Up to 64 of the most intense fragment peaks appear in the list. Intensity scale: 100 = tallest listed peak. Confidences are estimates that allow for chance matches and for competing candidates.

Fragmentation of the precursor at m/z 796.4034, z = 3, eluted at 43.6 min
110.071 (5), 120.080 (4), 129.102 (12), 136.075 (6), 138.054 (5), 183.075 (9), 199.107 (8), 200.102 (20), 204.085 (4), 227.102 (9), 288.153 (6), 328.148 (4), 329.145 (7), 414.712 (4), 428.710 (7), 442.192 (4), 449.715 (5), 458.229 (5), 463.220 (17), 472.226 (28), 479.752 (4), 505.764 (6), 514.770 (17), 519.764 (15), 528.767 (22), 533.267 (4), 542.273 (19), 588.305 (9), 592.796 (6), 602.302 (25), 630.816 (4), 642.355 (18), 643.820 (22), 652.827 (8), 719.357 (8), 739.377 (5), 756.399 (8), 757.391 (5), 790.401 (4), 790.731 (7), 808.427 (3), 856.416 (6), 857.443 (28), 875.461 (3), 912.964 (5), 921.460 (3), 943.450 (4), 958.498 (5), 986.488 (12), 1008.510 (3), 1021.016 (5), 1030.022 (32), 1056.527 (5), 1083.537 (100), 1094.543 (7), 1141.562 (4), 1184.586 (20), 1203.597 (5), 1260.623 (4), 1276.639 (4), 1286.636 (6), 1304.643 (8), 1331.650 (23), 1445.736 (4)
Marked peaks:
642.355	y6
756.399	y7
857.443	y8
986.488	y9
1083.537	y10
542.273	y10++
1184.586	y11
592.796	y11++
1331.650	y12
912.964	y16++
1030.022	y18++
1094.543	y19++
200.102	b2
329.145	b3
719.357	b6
856.416	b7
428.710	b7++
943.450	b8
472.226	b8++
1056.527	b9
528.767	b9++
1203.597	b10
602.302	b10++
1304.643	b11
652.827	b11++
739.377	y7-NH3
533.267	y10-H2O++
1021.016	y18-H2O++
183.075	b2-NH3
463.220	b8-H2O++
519.764	b9-H2O++
1286.636	b11-H2O
643.820	b11-H2O++
199.107	int TP
227.102	int EP
328.148	int TPE
442.192	int PETN
110.071	H immonium
120.080	F immonium
Matches:
1. AQEPHRHSIFTPETNPRAGLE (confidence 0.99)
PTMs: none | Calculated monoisotopic mass: 2386.1778 Da | Share of listed intensity explained: 80% | Cleavages seen: 13 of 20 | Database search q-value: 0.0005 | Protein: Plasminogen (PLG, P00747) | Order taken from the database: A1-Q2, P4-H5, P16-E21

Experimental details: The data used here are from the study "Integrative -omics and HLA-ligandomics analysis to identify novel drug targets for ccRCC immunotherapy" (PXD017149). The sample analysed here came from Homo sapiens. Sample conditions: material: tumor tissue; clinical group: clear cell renal cell carcinoma; extract: HLA class II peptides (Tü39 and L243 immunoprecipitation). The workflow contained no protease digestion step. Fragment spectra were generated by HCD and measured on LTQ Orbitrap.